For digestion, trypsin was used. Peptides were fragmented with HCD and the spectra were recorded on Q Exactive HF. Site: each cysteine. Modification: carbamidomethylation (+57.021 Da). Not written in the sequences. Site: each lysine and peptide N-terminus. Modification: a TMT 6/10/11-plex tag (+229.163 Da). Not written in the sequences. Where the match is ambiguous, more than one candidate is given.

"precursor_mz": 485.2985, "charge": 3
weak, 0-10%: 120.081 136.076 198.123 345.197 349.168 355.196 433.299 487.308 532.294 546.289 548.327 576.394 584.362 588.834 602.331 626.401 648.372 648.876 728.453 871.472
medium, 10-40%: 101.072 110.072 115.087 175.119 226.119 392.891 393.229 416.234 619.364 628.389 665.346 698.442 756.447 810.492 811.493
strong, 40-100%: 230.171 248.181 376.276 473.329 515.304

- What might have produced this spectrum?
  GEVLQPQPK, probability 0.99

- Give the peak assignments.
  376.276 (y1) | 473.329 (y2) | 698.442 (y4) | 416.234 (b2) | 515.304 (b3) | 628.389 (b4) | 756.447 (b5) | 584.362 (y3-NH3) | 487.308 (a3) | 728.453 (a5) | 198.123 (internal-QP-CO) | 226.119 (internal-QP) | 101.072 (Q immonium) | 230.171 (whole tag)